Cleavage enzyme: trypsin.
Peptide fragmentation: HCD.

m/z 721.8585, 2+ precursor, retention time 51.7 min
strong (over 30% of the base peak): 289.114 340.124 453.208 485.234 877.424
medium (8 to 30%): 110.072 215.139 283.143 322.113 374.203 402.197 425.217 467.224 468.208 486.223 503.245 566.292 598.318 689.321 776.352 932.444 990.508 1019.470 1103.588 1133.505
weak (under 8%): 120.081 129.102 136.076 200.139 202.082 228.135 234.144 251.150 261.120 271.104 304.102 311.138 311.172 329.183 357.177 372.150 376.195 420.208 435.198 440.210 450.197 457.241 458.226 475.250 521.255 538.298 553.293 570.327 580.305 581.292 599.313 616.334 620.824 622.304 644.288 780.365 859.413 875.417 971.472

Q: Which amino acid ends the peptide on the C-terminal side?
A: K (lysine).

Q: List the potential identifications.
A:
- DSHLIPSATTGESK	near certain

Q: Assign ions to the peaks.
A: 234.144 = y2, 420.208 = y4, 521.255 = y5, 622.304 = y6, 780.365 = y8, 877.424 = y9, 990.508 = y10, 1103.588 = y11, 620.824 = y12^2+, 340.124 = b3, 453.208 = b4, 566.292 = b5, 129.102 = y1-18, 402.197 = y4-18, 503.245 = y5-18, 859.413 = y9-18, 322.113 = b3-18, 435.198 = b4-18, 425.217 = a4, 538.298 = a5, 251.150 = internal HL, 357.177 = internal PSAT, 458.226 = internal PSATT, 110.072 = Imm-H

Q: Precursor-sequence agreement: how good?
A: -1.7 ppm, based on a calculated m/z of 721.8597.

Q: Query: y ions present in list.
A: y2, y4, y5, y6, y8, y9, y10, y11 and y12.

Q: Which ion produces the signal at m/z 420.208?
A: The peak at m/z 420.208 belongs to y4, i.e. the last 4 residues (GESK), charge 1+.